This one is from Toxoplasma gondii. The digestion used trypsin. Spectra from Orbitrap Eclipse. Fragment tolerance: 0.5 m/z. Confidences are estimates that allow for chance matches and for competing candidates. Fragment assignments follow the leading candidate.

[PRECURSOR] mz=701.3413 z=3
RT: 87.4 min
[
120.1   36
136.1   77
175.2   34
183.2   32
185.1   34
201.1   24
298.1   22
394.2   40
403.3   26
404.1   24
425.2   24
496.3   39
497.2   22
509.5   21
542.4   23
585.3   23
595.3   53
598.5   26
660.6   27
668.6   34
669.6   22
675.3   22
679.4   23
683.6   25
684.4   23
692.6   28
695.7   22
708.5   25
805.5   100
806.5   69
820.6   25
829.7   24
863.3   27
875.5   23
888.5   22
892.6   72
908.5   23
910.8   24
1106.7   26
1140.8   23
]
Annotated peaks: {"805.5": "y7", "136.1": "imm(Y)", "892.6": "y8", "595.3": "y5", "394.2": "b3", "496.3": "y4", "175.2": "y1", "1106.7": "y10", "403.3": "y7^2", "708.5": "y6", "875.5": "y8-NH3", "695.7": "precursor-H2O^3"}
Peptide: DDYIGM(ox)ADVTLSPIVYGTR, probability 99%
Formula: C92H144N22O32S
Monoisotopic mass: 2101.0038 Da
Precursor error: -0.8 ppm
Bond coverage: 8 of 18
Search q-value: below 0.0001
Species: Toxoplasma gondii
Order not shown by the fragments: D1-Y3, I4-V9, T10-L11, Y16-T18